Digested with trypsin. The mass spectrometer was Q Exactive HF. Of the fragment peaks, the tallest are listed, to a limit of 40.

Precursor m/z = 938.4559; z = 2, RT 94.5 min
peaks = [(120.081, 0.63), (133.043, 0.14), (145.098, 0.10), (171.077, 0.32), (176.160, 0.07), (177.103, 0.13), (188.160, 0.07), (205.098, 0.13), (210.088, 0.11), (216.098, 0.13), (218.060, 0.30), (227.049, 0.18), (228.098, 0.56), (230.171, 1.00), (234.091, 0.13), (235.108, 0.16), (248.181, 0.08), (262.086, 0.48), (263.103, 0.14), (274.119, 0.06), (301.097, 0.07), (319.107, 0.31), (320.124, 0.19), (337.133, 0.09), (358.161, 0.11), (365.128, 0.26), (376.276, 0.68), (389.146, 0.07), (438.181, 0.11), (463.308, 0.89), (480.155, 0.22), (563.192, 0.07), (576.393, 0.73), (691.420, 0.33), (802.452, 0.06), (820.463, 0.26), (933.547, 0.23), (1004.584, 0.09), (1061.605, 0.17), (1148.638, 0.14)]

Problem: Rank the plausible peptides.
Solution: TC[+57.0215]GFDFSGALEDISK[+229.1629] (near certain)

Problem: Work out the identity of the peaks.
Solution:
ion	m/z
y1	376.276
y2	463.308
y3	576.393
y4	691.420
y5	820.463
y6	933.547
y7	1004.584
y8	1061.605
y9	1148.638
b2	262.086
b3	319.107
y5-H2O	802.452
b3-H2O	301.097
b5-H2O	563.192
a2	234.091
int GF-CO	177.103
int GF	205.098
int SGA	216.098
int C[+57.0215]G	218.060
int FS	235.108
int FD	263.103
int GFD	320.124
int LED	358.161
int C[+57.0215]GF	365.128
int C[+57.0215]GFD	480.155
imm(F)	120.081
imm(C(cam))	133.043
cleaved tag	230.171